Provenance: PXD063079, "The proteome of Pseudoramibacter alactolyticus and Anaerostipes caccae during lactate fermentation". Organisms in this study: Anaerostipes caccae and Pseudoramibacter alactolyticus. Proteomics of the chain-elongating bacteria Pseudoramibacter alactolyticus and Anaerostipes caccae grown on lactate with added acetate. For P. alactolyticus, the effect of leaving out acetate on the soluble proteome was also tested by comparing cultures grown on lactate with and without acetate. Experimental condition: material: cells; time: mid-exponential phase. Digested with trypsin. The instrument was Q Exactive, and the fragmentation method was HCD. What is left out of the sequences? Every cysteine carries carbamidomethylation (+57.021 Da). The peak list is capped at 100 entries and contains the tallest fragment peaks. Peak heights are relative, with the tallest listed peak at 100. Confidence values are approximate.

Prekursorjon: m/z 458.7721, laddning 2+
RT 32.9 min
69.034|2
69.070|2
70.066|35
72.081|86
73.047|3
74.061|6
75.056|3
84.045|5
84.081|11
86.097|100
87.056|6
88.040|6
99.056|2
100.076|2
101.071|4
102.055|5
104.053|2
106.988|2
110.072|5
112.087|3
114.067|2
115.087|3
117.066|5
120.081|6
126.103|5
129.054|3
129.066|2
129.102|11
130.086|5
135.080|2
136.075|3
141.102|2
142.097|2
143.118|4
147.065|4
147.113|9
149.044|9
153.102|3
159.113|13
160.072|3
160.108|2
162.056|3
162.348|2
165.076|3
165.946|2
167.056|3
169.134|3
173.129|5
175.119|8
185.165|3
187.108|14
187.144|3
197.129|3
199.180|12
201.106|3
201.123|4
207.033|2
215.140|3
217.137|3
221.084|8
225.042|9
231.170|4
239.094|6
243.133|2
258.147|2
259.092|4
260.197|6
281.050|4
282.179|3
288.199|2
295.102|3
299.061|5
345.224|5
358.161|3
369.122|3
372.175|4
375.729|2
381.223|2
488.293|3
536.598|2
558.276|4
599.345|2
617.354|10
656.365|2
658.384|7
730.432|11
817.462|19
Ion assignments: y1 (147.113) | y2 (260.197) | y5 (617.354) | y6 (730.432) | y7 (817.462) | b2 (187.108) | b5 (558.276) | y1-H2O (129.102) | y1-NH3 (130.086) | y5-H2O (599.345) | b3-H2O (282.179) | a2 (159.113) | SI-CO internal (173.129) | SI internal (201.123) | IE-CO internal (215.140) | IE internal (243.133) | EE internal (259.092) | EEV internal (358.161) | IEE internal (372.175) | Imm-V (72.081) | Imm-E-H2O (84.045) | Imm-K-NH3 (84.081) | Imm-L/I (86.097) | Imm-E (102.055)
ID: VSIEEVLK (firm)
Modifications: none | Backbone bonds with an ion: 6 of 7 | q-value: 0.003 | Species: Pseudoramibacter alactolyticus | Order not shown by the fragments: none